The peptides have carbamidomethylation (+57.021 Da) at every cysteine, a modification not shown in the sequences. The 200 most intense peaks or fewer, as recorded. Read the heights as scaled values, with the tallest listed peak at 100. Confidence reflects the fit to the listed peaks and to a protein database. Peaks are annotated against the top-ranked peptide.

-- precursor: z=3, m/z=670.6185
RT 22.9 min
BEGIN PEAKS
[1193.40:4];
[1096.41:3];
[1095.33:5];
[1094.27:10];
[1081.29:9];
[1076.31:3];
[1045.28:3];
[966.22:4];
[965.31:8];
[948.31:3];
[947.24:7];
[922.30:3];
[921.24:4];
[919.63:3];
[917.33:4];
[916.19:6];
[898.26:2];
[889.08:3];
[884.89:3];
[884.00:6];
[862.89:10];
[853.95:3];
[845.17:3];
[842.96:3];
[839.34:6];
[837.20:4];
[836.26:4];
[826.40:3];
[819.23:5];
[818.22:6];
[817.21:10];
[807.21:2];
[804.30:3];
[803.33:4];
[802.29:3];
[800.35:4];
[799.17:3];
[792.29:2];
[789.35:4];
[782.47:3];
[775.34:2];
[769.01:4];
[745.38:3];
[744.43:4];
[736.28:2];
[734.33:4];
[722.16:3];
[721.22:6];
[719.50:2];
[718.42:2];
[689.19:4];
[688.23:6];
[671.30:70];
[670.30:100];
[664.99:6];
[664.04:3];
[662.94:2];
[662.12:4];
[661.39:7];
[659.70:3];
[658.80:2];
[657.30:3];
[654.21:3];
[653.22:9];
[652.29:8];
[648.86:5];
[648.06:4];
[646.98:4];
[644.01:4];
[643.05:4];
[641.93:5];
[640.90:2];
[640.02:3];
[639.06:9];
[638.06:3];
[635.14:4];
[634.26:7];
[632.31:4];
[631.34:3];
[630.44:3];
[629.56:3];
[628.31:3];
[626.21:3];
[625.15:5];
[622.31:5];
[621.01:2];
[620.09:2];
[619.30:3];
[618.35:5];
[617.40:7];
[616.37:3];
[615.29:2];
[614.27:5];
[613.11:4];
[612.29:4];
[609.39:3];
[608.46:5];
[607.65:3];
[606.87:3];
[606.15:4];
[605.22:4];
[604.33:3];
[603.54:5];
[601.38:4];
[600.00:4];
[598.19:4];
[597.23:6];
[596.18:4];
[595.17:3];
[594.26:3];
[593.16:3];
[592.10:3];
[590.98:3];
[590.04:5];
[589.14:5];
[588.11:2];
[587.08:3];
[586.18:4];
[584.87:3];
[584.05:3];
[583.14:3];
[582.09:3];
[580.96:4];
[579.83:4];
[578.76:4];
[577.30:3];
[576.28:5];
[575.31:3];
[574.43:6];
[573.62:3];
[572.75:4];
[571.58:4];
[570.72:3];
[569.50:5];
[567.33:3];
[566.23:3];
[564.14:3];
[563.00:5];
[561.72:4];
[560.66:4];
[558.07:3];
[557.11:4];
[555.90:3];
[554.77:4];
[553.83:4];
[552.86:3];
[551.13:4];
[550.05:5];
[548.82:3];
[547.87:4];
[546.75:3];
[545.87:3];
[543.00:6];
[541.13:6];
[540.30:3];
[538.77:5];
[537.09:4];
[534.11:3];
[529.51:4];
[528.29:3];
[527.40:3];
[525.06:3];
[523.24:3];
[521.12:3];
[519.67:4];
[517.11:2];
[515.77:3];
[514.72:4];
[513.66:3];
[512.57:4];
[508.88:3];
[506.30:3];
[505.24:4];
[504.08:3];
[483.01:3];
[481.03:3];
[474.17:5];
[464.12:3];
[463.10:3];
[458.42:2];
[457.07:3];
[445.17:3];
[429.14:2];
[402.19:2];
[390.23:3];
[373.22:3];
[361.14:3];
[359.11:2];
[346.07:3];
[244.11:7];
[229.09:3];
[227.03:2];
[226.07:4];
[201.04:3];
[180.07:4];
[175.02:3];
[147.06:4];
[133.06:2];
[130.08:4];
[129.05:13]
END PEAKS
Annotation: 129.05 (y1-H2O), 147.06 (y1), 226.07 (b2-H2O), 244.11 (b2), 359.11 (b3), 390.23 (y3), 457.07 (b4-NH3), 474.17 (b4), 505.24 (y4), 523.24 (b9^2), 547.87 (y9^2), 589.14 (b5), 597.23 (y10^2), 634.26 (y5), 635.14 (y5 iso1), 653.22 (y11-NH3^2 or y11-H2O^2), 688.23 (b6), 689.19 (b6 iso1), 721.22 (y6), 722.16 (y6 iso1), 769.01 (y13^2), 817.21 (b7), 818.22 (b7 iso1), 826.40 (y14^2), 836.26 (y7), 884.00 (y15^2), 965.31 (y8), 966.22 (y8 iso1), 1045.28 (b9), 1193.40 (y10)
Best match: DKDDDVEVEEDSEDKDK
Confidence: secure, 99%
Also possible: none
Modified residues: none
Monoisotopic mass: 2008.8233 Da
Precursor mass error: +5.2 ppm
Bond coverage: 14 of 16
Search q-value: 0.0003
Taxon: Exaiptasia diaphana
Neutral mass: 2008.834 Da

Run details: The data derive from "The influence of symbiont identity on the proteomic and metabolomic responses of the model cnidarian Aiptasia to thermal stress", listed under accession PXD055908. Sample organism: Exaiptasia diaphana. Sample details: material: host tissue fraction (symbionts removed). Protein digestion was performed with trypsin. Instrument: Orbitrap Fusion Lumos (fragmentation by HCD). Low-resolution MS/MS; allow 0.5 m/z on fragment masses.